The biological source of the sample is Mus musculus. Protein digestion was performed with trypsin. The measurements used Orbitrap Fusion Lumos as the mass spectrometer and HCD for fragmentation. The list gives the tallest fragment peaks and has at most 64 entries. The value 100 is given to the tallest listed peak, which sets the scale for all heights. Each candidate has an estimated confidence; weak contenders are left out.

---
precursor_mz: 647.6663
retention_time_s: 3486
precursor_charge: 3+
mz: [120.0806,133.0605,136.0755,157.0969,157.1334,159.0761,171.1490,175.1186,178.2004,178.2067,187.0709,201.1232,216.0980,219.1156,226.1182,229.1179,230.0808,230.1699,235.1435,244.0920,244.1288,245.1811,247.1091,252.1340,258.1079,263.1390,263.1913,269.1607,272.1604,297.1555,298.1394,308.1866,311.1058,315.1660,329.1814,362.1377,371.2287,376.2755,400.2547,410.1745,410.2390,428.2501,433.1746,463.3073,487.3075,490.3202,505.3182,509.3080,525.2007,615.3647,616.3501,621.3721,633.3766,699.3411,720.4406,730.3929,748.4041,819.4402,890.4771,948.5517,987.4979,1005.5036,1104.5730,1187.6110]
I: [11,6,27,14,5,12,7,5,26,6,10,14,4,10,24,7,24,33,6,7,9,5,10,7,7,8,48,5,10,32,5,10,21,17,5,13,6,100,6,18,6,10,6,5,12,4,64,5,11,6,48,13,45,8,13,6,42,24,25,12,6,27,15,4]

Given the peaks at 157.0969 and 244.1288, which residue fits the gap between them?
Taking the difference yields 87.0319, in agreement with serine (S), residue mass 87.0320.

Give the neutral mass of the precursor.
Evaluating 3 × (m/z − 1.00728) gives 1939.977 Da.

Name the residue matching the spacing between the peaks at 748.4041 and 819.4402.
Gap: 71.0361 | Match: alanine (A) | Residue mass: 71.0371

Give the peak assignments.
376.28 y1, 505.32 y2, 633.38 y3, 748.40 y4, 819.44 y5, 890.48 y6, 1005.50 y7, 1104.57 y8, 157.10 b2, 244.13 b3, 315.17 b4, 428.25 b5, 487.31 y2-18, 615.36 y3-18, 616.35 y3-17, 308.19 y3-18^2, 730.39 y4-18, 987.50 y7-18, 1187.61 y9-64, 226.12 b3-18, 297.16 b4-18, 410.24 b5-18, 509.31 b6-18, 400.25 a5, 159.08 SA internal, 187.07 DA internal, 216.10 DQ-28 internal, 219.12 M(ox)V-28 internal, 235.14 VY-28 internal, 244.09 DQ internal, 247.11 M(ox)V internal, 258.11 QE internal, 263.14 VY internal, 272.16 SAI internal, 311.11 YM(ox) internal, 362.14 M(ox)VD internal, 371.23 VSAI internal, 410.17 VYM(ox) internal, 433.17 M(ox)VDA internal, 525.20 YM(ox)VD internal, 136.08 Imm-Y, 230.17 intact tag

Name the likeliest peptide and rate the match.
GVSAIVYM(ox)VDAADQEK(tmt)
Match confidence: 99%
Also possible: none